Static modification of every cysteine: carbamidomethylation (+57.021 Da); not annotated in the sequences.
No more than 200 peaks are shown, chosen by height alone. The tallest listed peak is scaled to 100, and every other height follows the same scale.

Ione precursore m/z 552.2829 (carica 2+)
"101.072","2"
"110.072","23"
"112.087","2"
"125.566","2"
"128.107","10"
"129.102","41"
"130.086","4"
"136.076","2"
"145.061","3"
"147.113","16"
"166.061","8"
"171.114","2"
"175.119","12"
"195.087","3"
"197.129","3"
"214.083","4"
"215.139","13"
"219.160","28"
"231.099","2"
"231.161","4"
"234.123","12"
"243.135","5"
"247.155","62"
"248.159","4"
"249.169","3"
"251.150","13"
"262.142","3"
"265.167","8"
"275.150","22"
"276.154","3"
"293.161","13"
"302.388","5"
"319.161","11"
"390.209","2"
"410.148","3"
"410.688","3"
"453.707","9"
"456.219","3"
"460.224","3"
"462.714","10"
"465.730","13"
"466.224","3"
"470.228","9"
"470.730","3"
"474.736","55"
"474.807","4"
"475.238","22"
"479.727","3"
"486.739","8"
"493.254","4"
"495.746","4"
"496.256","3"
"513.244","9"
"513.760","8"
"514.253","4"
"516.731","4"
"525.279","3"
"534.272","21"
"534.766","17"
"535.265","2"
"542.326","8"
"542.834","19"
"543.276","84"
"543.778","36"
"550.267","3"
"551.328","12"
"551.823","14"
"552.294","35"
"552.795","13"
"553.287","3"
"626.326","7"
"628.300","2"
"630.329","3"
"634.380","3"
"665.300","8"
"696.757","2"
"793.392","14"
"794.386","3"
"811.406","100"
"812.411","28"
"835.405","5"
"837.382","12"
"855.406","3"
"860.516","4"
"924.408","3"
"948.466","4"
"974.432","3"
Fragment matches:
  147.11 y1
  262.14 y2
  319.16 y3
  456.22 y4
  513.24 y5
  626.33 y6
  811.41 y8
  948.47 y9
  474.74 y9²⁺
  293.16 b2
  129.10 y1-H2O
  130.09 y1-NH3
  793.39 y8-H2O
  465.73 y9-H2O²⁺
  466.22 y9-NH3²⁺
  275.15 b2-H2O
  470.23 b9-H2O²⁺
  128.11 a1
  265.17 a2
  543.28 p-H2O²⁺
  171.11 internal LG
  195.09 internal HG
  101.07 imm(Q)
  110.07 imm(H)
  276.15 b2-H2O M+1
  470.73 b9-H2O²⁺ M+1
  475.24 y9²⁺ M+1
  514.25 y5 M+1
  543.78 p-H2O²⁺ M+1
  812.41 y8 M+1
Putative peptide: [Acetyl]-LHGQLGHGDK [99%]
Monoisotopic mass: 1102.5520 Da | Precursor mass error: -0.6 ppm | Source protein: Serine/threonine-protein kinase Nek9 (NEK9, Q8TD19) | Residues: 402-411 | Taxon: Homo sapiens | Neutral mass: 1102.551 Da | Order not fixed by the main ion series: G3-Q4

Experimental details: Derived from Homo sapiens. The sample: material: cultured breast cancer cells. The peptides come from proteins digested with trypsin. Acquired with HCD fragmentation.